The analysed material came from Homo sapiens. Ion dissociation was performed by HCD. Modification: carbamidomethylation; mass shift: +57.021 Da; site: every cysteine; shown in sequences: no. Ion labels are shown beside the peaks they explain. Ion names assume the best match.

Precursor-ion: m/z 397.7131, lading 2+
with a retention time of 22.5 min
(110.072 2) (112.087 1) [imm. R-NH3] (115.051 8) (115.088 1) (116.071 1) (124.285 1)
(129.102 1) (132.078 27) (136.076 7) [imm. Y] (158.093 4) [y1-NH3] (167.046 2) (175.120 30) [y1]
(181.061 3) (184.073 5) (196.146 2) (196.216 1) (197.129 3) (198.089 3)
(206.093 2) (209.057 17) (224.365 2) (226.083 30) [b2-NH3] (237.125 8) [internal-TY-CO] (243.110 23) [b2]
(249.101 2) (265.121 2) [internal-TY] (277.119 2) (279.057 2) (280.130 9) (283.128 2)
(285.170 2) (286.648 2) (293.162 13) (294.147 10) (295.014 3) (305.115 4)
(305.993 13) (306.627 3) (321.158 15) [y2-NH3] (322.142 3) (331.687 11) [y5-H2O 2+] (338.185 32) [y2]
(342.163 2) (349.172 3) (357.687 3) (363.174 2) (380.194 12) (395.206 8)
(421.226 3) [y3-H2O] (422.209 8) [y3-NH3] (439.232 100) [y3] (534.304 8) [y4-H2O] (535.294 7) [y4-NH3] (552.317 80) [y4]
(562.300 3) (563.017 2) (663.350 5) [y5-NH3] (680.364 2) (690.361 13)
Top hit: NQITYR (confident)
Elemental formula: C34H55N11O11
Theoretical neutral mass: 793.4083 Da
Precursor mass error: +4.3 ppm
Matched intensity: 65%
Bonds covered: 4 of 5